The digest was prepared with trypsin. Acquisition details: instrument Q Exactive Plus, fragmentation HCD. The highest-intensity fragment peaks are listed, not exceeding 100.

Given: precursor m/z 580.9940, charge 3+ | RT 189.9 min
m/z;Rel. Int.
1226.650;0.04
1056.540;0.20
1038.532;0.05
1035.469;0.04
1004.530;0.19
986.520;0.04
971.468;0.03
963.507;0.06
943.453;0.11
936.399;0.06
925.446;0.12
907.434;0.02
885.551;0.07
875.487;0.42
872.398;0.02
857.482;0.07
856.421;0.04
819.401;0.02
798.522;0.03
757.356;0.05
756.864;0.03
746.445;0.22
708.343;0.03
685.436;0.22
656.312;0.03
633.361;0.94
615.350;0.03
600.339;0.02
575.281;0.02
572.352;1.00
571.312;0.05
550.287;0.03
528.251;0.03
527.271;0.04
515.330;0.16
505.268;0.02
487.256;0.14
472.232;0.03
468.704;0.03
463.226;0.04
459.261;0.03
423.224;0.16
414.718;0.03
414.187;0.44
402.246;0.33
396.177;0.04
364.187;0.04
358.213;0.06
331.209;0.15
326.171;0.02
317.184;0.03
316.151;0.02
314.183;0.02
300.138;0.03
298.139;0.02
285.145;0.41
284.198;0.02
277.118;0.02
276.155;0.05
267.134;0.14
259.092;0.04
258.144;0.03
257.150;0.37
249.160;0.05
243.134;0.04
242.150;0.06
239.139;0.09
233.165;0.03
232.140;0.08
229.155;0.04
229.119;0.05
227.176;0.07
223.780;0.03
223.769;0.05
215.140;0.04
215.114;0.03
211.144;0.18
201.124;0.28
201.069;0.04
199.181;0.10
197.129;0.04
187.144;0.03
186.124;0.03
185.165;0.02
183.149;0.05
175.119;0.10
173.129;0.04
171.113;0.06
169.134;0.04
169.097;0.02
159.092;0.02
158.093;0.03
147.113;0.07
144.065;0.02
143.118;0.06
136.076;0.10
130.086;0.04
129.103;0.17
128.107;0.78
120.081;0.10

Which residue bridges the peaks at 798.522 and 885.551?
The residue mass of serine (S) is 87.032, which matches the gap of 87.029.

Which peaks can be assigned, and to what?
y(6) = 572.352, y(4) = 402.246, y(7) = 685.436, b(9) = 1056.540, y(5) = 515.330, y(3) = 331.209, b(8)-18 = 925.446, b(8) = 943.453, y(1) = 175.119, y(2) = 232.140, y(9) = 885.551, internal-GLA = 242.150, b(9)-18 = 1038.532, b(6) = 757.356, b(11) = 1226.650, b(7) = 856.421, b(8)-18(2+) = 463.226, b(2) = 186.124, y(8) = 798.522, y(2)-17 = 215.114, internal-C(nem)VSL = 528.251, y(1)-17 = 158.093, b(8)(2+) = 472.232, b(2)-17 = 169.097, internal-LIG = 284.198, y(3)-17 = 314.183

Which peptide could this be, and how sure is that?
GKTIEC(nem)VSLIGLAVGR
Conf.: 0.99
Other contenders: none

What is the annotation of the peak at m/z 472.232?
It is b(8)(2+) at m/z 472.232: the first 8 residues (GKTIECVS), charge 2+.

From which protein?
FI07923p (Karybeta3, Q9VN44), residues 556 to 571.

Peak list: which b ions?
b2, b6, b7, b8, b9 and b11.